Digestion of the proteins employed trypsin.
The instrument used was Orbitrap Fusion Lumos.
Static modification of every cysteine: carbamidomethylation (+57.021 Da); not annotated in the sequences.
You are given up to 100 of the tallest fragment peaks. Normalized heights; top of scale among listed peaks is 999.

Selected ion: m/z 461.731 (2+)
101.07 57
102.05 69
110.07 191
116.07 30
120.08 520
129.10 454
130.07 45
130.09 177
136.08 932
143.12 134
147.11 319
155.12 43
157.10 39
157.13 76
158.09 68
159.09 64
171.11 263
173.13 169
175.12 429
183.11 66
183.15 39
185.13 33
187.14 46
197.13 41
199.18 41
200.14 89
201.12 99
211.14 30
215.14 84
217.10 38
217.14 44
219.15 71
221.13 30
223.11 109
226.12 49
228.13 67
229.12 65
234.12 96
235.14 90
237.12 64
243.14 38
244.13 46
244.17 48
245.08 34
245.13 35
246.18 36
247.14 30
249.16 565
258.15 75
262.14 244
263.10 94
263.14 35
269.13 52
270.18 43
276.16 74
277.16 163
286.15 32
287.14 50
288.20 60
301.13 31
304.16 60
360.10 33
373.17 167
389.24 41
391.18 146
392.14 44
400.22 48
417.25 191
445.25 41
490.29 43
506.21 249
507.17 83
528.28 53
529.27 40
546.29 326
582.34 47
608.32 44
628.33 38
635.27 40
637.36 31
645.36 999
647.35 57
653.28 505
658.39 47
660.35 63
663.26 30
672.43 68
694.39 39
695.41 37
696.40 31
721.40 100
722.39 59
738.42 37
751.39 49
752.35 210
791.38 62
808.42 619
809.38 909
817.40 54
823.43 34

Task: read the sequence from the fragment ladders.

A neutral mass of 921.447 Da follows from the precursor at m/z 461.731 with charge 2+.

y ladder (C-terminus first), start = water + proton (19.018):
y1 147.11: +128.09 = K
y2 262.14: +115.03 = D
y3 391.18: +129.04 = E
y4 506.21: +115.03 = D
y5 653.28: +147.07 = F
y6 752.35: +99.07 = V
y7 809.38: +57.03 = G
End of the y ladder to MH+: 113.07 = L/I

Here is the b series, read from the N-terminus and starting from a proton (1.007):
b2 171.11: +170.10 = a gap that could be A + V, or G + L/I
b3 270.18: +99.07 = V
b4 417.25: +147.07 = F

The matched peptide reads IGVFDEDK and has a calculated mass of 921.444 Da. Caveat: nothing in these steps tells L from I.

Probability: 0.99
Marked peaks:
| m/z | ion |
|---|---|
| 809.38 | y7 |
| 120.08 | imm(F) |
| 653.28 | y5 |
| 129.10 | y1-H2O |
| 147.11 | y1 |
| 171.11 | b2 |
| 506.21 | y4 |
| 262.14 | y2 |
| 752.35 | y6 |
| 417.25 | b4 |
| 130.09 | y1-NH3 |
| 373.17 | y3-H2O |
| 391.18 | y3 |
| 143.12 | a2 |
| 507.17 | int(FDED) |
| 102.05 | imm(E) |
| 304.16 | int(GVF) |
| 244.13 | y2-H2O |
| 392.14 | int(FDE) |
| 270.18 | b3 |
| 635.27 | y5-H2O |
| 360.10 | int(DED) |